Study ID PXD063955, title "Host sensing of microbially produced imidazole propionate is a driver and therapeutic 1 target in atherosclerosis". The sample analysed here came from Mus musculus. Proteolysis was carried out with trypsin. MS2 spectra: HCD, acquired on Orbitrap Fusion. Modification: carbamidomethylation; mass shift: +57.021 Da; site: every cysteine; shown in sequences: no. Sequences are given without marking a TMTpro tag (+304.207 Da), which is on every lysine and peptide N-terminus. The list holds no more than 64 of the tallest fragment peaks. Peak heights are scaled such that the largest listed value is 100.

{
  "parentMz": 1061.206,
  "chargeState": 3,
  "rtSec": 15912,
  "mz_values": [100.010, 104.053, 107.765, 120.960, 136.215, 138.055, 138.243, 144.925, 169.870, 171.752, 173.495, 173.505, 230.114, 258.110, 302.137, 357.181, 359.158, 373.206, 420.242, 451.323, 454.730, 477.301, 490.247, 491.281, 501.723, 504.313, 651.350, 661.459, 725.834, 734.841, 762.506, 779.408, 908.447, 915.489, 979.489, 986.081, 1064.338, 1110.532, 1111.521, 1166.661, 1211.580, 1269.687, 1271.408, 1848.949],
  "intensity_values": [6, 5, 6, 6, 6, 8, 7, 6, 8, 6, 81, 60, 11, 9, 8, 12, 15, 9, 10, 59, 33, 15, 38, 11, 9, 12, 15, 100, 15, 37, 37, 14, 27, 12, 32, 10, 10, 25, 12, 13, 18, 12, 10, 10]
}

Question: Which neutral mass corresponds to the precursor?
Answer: With 1.00728 as the proton mass, (m/z − 1.00728) × 3 = 3180.596 Da.

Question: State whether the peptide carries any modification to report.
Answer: Yes, modified as follows: oxidation on M3.

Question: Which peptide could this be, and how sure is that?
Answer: AQM(ox)QEAMTQEVSDVFSDTTTPIK (99%)

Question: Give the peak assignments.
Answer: 661.459 (y3) | 451.323 (y1) | 762.506 (y4) | 979.489 (b6) | 908.447 (b5) | 1110.532 (b7) | 1211.580 (b8) | 651.350 (b3) | 359.158 (int(TQE)) | 779.408 (b4) | 1166.661 (y8) | 504.313 (b2) | 357.181 (int(QEV)) | 915.489 (b6-CH4SO) | 230.114 (int(TQ)) | 258.110 (int(QE)) | 302.137 (int(VSD)) | 104.053 (imm. M)

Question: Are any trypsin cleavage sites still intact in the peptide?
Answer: No missed sites.